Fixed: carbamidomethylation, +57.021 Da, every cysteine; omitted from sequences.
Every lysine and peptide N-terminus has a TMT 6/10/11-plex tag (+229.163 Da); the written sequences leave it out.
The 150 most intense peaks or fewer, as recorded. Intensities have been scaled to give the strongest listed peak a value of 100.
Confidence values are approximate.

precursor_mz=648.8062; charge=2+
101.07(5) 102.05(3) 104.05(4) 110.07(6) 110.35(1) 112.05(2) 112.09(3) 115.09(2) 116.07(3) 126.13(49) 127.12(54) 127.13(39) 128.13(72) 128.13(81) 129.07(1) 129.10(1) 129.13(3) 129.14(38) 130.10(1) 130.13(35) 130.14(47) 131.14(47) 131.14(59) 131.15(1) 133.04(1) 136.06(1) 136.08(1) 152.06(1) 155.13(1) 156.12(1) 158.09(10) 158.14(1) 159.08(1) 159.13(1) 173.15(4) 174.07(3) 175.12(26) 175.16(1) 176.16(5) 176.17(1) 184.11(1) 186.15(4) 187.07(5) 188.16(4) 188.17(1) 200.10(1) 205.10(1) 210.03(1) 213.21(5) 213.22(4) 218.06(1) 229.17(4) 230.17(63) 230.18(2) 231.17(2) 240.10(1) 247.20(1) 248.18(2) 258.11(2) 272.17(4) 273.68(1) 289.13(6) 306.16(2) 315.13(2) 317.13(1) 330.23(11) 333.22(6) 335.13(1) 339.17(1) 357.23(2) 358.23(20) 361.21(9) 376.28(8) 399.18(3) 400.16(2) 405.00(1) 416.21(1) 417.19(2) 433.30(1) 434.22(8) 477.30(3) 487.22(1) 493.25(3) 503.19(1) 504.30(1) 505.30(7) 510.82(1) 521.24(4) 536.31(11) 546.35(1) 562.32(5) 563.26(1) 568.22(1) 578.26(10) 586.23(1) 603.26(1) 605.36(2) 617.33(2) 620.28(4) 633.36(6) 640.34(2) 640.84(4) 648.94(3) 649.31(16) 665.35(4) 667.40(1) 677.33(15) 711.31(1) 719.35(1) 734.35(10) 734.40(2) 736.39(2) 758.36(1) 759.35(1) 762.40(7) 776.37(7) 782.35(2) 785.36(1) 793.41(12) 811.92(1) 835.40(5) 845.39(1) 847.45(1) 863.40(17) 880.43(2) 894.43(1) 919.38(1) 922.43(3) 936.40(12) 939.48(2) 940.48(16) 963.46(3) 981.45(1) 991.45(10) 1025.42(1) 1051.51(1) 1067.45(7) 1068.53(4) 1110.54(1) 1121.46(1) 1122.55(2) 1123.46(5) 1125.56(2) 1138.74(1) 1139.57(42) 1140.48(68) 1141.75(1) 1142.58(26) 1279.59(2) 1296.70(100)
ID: MCGVGEQMR
Estimated probability: 99%
Modified residues: only the fixed ones
Chemical formula: C48[13C]4H90N15[15N]O16S3
Bond coverage: 8 of 8
Protein match: Inositol 1,4,5-trisphosphate-gated calcium channel ITPR3 (ITPR3, Q14573)
Position in protein: 1182-1190
Organism: Homo sapiens
Observed mass: 1295.598 Da
Residues the ladder does not order: none
Marked peaks:
  101.07 Imm-Q
  102.05 Imm-E
  104.05 Imm-M
  112.09 Imm-R-NH3
  126.13 reporter
  127.12 reporter
  127.13 reporter
  128.13 reporter
  128.13 reporter
  129.13 reporter
  129.14 reporter
  130.13 reporter
  130.14 reporter
  131.14 reporter
  131.14 reporter
  131.15 reporter
  133.04 Imm-C(cam)
  158.09 y1-NH3+
  175.12 y1+
  230.17 cleaved tag
  231.17 cleaved tag isotope
  289.13 y2-NH3+
  306.16 y2+
  315.13 int(GEQ)
  317.13 int(CGV)
  333.22 a1+
  361.21 b1+
  416.21 y3-H2O+
  417.19 y3-NH3+
  434.22 y3+
  493.25 a2+
  521.24 b2+
  563.26 y4+
  578.26 b3+
  603.26 y5-NH3+
  620.28 y5+
  677.33 b4+
  719.35 y6+
  734.35 b5+
  758.36 y7-H2O+
  759.35 y7-NH3+
  776.37 y7+
  835.40 a6+
  863.40 b6+
  919.38 y8-NH3+
  936.40 y8+
  963.46 a7+
  991.45 b7+

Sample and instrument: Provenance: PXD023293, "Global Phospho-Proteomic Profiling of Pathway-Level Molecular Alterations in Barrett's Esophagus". Sample organism: Homo sapiens. Biopsies lysed in 8 M urea, homogenized, reduced/alkylated, trypsin digested, TMT-11plex labelled and pooled; offline reverse-phase fractionation (discovery cohort); TiO2 phosphopeptide enrichment; Easy nLC 1200 nanoflow LC on Q Exactive HF-X, HCD; MaxQuant search. Sample conditions: material: esophageal biopsy; multiplexed: Barrett's esophagus, paired adjacent normal and non-Barrett's control biopsies. The sample was digested using trypsin. Instrument for these spectra: Q Exactive HF-X. Processing: isotope clusters collapsed and converted to charge 1; other peaks left as measured.